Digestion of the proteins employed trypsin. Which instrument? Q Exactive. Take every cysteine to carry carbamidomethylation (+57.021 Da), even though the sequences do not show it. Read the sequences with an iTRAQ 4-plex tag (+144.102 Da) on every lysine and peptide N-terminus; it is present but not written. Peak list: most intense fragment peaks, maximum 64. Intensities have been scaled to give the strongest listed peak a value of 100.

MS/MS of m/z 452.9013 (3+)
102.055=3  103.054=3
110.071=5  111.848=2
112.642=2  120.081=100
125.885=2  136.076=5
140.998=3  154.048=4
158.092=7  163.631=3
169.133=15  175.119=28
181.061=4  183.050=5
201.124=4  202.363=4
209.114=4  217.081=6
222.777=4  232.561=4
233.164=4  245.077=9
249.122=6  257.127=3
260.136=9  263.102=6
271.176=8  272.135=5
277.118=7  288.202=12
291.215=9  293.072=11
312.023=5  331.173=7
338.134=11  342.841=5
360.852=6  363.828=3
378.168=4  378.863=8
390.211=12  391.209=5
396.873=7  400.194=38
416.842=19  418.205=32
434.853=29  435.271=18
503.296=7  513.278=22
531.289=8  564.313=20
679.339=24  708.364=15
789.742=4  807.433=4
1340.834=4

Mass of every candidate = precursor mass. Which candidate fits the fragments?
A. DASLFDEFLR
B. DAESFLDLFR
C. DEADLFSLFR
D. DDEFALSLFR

A, i.e. DASLFDEFLR. Matched b and y ions stand at 9 for A, 4 for B, 3 for C and 3 for D.

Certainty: 0.99
Fragment ions:
175.119 → y1 +R
288.202 → y2 +L
435.271 → y3 +F
564.313 → y4 +E
679.339 → y5 +D
260.136 → b1 +D
331.173 → b2 +A
418.205 → b3 +S
531.289 → b4 +L
158.092 → y1-NH3
271.176 → y2-NH3
400.194 → b3-H2O
513.278 → b4-H2O
390.211 → a3
503.296 → a4
201.124 → internal SL
217.081 → internal DE-CO
245.077 → internal DE
249.122 → internal EF-CO
263.102 → internal FD
277.118 → internal EF
102.055 → imm E
120.081 → imm F